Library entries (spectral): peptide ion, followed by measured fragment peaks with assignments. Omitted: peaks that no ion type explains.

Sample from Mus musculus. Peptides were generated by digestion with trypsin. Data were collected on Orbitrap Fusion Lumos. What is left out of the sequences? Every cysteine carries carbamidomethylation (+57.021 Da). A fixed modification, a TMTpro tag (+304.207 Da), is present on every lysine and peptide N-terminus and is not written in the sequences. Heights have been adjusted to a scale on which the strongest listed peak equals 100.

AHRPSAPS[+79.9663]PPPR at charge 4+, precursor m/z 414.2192
110.071/10.5 (imm. H)
112.087/5.8 (imm. R-17)
157.108/3.0 (y(1)-18)
158.092/7.5 (y(1)-17)
175.119/50.0 (y(1))
195.113/4.7 (internal PP)
254.161/4.1 (y(2)-18)
255.145/14.0 (y(2)-17)
272.171/29.2 (y(2))
305.214/13.5 (intact tag)
348.257/3.1 (a(1))
351.214/4.4 (y(3)-18)
352.198/11.5 (y(3)-17)
369.224/42.1 (y(3))
376.251/9.9 (b(1))
453.765/2.6 (b(6)-18^2)
466.277/10.8 (y(4))
535.299/3.2 (y(5)-98)
632.351/3.0 (y(6)-98)
652.385/17.5 (b(3)-17)
669.411/10.3 (b(3))
825.501/12.5 (a(5))
835.485/13.6 (b(5)-18)
853.497/22.6 (b(5))
896.538/100.0 (a(6))
924.533/24.7 (b(6))
Estimated probability: 0.98